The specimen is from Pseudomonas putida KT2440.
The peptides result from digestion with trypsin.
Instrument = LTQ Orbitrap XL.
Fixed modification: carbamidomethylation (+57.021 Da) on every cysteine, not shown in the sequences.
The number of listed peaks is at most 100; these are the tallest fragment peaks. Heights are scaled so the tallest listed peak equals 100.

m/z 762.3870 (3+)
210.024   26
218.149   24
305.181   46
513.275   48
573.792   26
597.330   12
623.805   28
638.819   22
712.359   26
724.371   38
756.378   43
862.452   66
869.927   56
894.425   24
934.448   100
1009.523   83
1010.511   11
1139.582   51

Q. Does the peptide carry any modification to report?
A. No, there is none to report.

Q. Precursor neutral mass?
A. 2284.139 Da. Working: subtract the proton mass 1.00728 from the m/z, then multiply by 3.

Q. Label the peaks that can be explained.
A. y2 +AK at 218.15 | y3 +S at 305.18 | y8 at 862.45 | y9 +F at 1009.52 | y10^2 +H at 573.79 | b4 at 513.28 | b6 +PN at 724.37 | b10 at 1139.58 | b11^2 +H at 638.82 | b12^2 +F at 712.36 | b15^2 +SVE at 869.93 | b16^2 +E at 934.45 | precursor-H2O^3 at 756.38

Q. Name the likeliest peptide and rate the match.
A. RENIPNINSTHFSVEEISAK 90%

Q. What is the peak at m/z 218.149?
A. m/z 218.149 is due to y2, that is, the last 2 residues (AK), charge 1+.

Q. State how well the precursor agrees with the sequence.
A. The error is -2.4 ppm, given a calculated m/z of 762.3889.